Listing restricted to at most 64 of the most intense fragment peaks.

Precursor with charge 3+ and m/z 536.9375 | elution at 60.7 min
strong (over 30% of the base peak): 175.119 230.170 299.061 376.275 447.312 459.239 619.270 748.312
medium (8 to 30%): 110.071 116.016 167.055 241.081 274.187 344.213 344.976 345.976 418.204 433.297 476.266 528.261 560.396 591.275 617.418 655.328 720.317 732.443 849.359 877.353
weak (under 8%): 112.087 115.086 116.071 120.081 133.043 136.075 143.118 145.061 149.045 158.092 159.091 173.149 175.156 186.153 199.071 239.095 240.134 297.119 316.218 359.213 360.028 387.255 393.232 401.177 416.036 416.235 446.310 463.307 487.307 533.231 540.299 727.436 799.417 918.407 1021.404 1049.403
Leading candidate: (tmt)-NDC(cam)EEN(deam)GLAK(tmt), probability 0.99
Formula: C60[13C]8H111N15[15N]2O25S
Share of listed intensity explained: 56%
Bonds covered: 9 of 9
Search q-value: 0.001
Assigned peaks: 447.312 -> y2, 230.170 -> cleaved tag, 376.275 -> y1, 459.239 -> b2, 619.270 -> b3, 748.312 -> b4, 720.317 -> a4, 591.275 -> a3, 344.213 -> b1, 617.418 -> y4, 877.353 -> b5, 560.396 -> y3, 732.443 -> y5, 849.359 -> a5, 1049.403 -> b7, 1021.404 -> a7, 133.043 -> C(cam) immonium, 316.218 -> a1

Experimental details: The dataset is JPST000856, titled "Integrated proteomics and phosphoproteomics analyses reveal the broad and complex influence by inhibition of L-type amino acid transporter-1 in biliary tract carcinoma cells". The specimen is from Homo sapiens. Sample conditions: strain: KKU-055; material: biliary tract cancer cells; extract: whole proteome. The enzyme used for digestion was trypsin. Acquisition was done on Q Exactive.